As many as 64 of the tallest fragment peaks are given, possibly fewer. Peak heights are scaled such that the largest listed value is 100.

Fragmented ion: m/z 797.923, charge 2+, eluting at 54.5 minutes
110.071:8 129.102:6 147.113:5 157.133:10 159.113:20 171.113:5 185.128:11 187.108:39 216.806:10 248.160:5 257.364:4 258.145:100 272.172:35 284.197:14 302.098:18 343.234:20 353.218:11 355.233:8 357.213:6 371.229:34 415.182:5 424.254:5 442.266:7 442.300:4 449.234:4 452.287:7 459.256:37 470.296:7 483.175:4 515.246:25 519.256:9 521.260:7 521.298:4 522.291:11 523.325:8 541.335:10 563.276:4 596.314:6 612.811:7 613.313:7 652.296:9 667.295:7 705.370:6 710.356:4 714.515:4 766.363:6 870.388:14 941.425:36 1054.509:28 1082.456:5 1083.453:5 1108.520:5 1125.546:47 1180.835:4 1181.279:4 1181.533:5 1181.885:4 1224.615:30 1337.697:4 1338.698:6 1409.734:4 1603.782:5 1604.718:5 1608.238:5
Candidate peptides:
1. SVAIVALAC(+57.02)NHPNTK 0.99
Mods: carbamidomethylation on C9 | Explained intensity: 71% | Bonds covered: 12 of 14 | Order taken from the database: S1-V2, P12-N13
Identified fragments:
110.071 → immonium H
129.102 → y1-18
147.113 → y1
157.133 → internal AI-28
159.113 → a2
171.113 → internal VA
185.128 → internal AI
187.108 → b2
248.160 → y2
258.145 → b3
284.197 → internal VAI
343.234 → a4
353.218 → b4-18
355.233 → internal AIVA
371.229 → b4
442.300 → a5
452.287 → b5-18
459.256 → y4
470.296 → b5
483.175 → internal AC(+57.02)NH
523.325 → b6-18
541.335 → b6
563.276 → y10(2+)
596.314 → y5
612.811 → y11(2+)
613.313 → y11(2+) M+1
710.356 → y6
870.388 → y7
941.425 → y8
1054.509 → y9
1108.520 → y10-17
1125.546 → y10
1224.615 → y11
1337.697 → y12
1338.698 → y12 M+1

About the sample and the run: The sample was obtained from Phaffia rhodozyma. Recorded for this sample: strain: CBS 6938; genotype: wild type; material: cells; time: 12 h culture; extract: K-ε-GG ubiquitin remnant peptide enrichment. Digestion enzyme: trypsin. The spectra come from Q Exactive HF-X, and fragmentation was by HCD.